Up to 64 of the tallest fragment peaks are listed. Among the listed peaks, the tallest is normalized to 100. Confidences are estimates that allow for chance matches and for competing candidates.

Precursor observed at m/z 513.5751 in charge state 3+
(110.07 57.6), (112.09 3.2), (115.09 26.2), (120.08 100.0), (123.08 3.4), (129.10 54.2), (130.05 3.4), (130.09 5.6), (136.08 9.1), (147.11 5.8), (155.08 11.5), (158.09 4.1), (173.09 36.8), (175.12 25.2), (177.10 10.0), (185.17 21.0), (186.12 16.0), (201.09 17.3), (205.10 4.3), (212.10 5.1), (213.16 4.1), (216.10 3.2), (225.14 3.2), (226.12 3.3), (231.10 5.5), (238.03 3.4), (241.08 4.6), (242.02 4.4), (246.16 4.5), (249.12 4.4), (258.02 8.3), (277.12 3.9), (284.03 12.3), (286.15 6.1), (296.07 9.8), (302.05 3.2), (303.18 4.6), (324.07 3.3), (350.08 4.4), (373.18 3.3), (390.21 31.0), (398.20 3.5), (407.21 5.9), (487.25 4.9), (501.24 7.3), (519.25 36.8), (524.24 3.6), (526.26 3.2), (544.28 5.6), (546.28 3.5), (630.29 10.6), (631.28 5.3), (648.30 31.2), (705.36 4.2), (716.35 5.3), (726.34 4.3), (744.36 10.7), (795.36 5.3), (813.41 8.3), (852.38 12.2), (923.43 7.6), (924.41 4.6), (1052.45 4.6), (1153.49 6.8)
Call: AEGKTEAGFEESQR
How sure: confident
PTMs: none
Formula: C63H99N19O26
Calculated monoisotopic mass: 1537.7009 Da
Share of listed intensity explained: 55%
Cleavages seen: 10 of 13
Explained peaks: {"immonium R-17": 112.09, "immonium F": 120.08, "y1-17": 158.09, "a2": 173.09, "y1": 175.12, "int. GF-28": 177.10, "int. GK": 186.12, "b2": 201.09, "int. GF": 205.10, "int. SQ": 216.10, "int. TE": 231.10, "int. FE-28": 249.12, "int. FE": 277.12, "y2-17": 286.15, "y2": 303.18, "y3-17": 373.18, "y3": 390.21, "b5": 487.25, "y4-18": 501.24, "y4": 519.25, "y5-18": 630.29, "y5": 648.30, "b8-18": 726.34, "b8": 744.36, "y6": 795.36, "y7": 852.38, "y8": 923.43}

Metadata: The sample is from Nitrospira moscoviensis. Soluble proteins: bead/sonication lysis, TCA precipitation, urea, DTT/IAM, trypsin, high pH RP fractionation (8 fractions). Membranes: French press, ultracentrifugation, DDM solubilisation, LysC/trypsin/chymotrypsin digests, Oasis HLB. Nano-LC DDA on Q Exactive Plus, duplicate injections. Sample conditions: strain: M-1; genome: NZ_CP011801.1; material: cells; medium: NOB mineral salts medium with nitrite; setting: membrane bioreactor, steady state; extract: membrane protein fraction (DDM solubilised). Cleavage enzyme: trypsin.